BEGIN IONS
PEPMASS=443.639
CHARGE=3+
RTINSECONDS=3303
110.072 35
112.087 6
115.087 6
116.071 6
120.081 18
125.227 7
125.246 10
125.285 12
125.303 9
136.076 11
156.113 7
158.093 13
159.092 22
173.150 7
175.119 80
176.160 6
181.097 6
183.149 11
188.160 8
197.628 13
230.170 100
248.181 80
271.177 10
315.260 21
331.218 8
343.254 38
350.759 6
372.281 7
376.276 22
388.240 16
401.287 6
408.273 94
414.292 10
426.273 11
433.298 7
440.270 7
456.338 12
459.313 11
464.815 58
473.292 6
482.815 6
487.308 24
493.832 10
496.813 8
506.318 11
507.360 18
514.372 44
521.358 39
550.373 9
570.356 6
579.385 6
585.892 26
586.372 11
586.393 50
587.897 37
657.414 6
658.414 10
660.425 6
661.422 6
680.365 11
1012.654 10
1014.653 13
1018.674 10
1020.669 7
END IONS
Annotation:
112.09	imm R-NH3
158.09	y1-NH3
175.12	y1
230.17	cleaved tag
271.18	y2-NH3
315.26	a1
343.25	b1
350.76	b2^2
401.29	y3
408.27	b3^2
464.82	b4^2
493.83	y6^2
514.37	y4
521.36	b5^2
586.37	int(K(tmt)DL)
Candidate: (tmt)-IK(tmt)DLIIR
Posterior probability: 99%
Mods: a TMT 6/10/11-plex tag on the N-terminus and a TMT 6/10/11-plex tag on K2 | Formula: C56[13C]8H115N13[15N]2O14 | Monoisotopic mass: 1327.8957 Da | Intensity explained: 44% | Bond coverage: 6 of 6 | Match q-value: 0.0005 | Neutral mass: 1327.895 Da | Residues whose order the peaks leave open: none

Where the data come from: Species: Gadus morhua. Sample details: material: liver. The protease used was trypsin. The instrument was Q Exactive, and the fragmentation method was HCD.